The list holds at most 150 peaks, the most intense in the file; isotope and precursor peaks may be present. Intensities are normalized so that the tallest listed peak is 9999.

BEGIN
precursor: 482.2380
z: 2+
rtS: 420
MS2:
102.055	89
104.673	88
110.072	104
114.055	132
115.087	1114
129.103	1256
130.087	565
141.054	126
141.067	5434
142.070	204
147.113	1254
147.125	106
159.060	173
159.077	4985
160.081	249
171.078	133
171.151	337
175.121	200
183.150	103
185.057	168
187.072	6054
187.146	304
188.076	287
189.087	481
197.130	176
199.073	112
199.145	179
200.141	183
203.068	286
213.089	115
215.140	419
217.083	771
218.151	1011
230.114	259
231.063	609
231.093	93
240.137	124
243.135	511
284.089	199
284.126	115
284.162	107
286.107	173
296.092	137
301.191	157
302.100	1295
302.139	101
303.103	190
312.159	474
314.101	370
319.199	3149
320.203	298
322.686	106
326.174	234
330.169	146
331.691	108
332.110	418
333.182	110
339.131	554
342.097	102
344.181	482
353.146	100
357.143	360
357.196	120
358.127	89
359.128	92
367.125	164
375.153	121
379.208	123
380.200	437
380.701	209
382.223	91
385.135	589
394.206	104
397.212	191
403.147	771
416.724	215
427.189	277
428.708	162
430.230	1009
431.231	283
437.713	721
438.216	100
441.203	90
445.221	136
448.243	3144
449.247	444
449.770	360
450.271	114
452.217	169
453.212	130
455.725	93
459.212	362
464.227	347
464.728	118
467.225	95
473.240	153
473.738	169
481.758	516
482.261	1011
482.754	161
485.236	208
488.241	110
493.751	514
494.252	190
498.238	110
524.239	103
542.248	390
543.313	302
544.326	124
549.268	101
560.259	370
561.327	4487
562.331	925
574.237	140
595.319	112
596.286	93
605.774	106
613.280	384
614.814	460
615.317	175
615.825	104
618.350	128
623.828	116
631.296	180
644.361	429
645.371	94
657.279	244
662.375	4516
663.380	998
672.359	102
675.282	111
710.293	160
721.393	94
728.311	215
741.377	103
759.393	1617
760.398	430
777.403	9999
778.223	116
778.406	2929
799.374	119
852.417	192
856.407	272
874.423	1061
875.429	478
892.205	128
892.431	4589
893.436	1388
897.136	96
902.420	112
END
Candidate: ADDTLETAK, 0.99
PTMs: none
Monoisotopic mass: 962.4557 Da
Mass error: +6.0 ppm
Matched intensity: 76%
Source protein: Adenylate kinase (adk, A0A8S0WEI5)
Residues: 161-169
Organism: Acididesulfobacillus acetoxydans
Measured neutral mass: 962.461 Da
Residues the ladder does not order: none
Identified fragments:
ion	m/z
y7	777.403
b2	187.072
a2	159.077
y8	892.431
y6	662.375
y5	561.327
y3	319.199
y4	448.243
y7 M+1	778.406
y7-H2O	759.393
y8 M+1	893.436
b3	302.100
y1-H2O	129.103
y1	147.113
y8-H2O	874.423
y2	218.151
y4-H2O	430.230
y6 M+1	663.380
y5 M+1	562.331
int(DT)	217.083
b4	403.147
y8-H2O++	437.713
int(DD)	231.063
b4-H2O	385.135
y1-NH3	130.087
int(LE)	243.135
int(TLE)	344.181
int(DT-CO)	189.087
y8-H2O M+1	875.429
int(DTL-H2O)	312.159
y4 M+1	449.247
y7-H2O++	380.200
y7-H2O M+1	760.398
y6-H2O	644.361
int(TL)	215.140
int(DDT)	332.110
int(DDT-H2O)	314.101
int(DTLE)	459.212
int(TL-CO)	187.146
y5-H2O	543.313
y3 M+1	320.203
b2 M+1	188.076
int(DD-CO)	203.068
y4-H2O M+1	431.231
a2 M+1	160.081
int(TLE-H2O)	326.174
b7-H2O	728.311
y7-H2O++ M+1	380.701
b3-H2O	284.089
b3 M+1	303.103
y2-H2O	200.141
int(TL-H2O)	197.130
y3-H2O	301.191
int(DTL)	330.169
a4	375.153
int(ETA-H2O)	284.126
int(DT-H2O)	199.073
y6++	331.691
y6-H2O++	322.686
int(ETA)	302.139
y8-H2O++ M+1	438.216
Imm-E	102.055

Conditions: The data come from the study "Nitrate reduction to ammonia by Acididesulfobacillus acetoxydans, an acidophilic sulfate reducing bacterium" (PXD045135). The analysed material came from Acididesulfobacillus acetoxydans. Sample conditions: strain: DSM 29876; material: cells; medium: anoxic basal medium with glycerol and yeast extract; time: mid-exponential phase; treatment: sulfate as electron acceptor (20 mM sulfate). The sample was digested using trypsin. Recorded with HCD fragmentation (instrument: Orbitrap Exploris 480).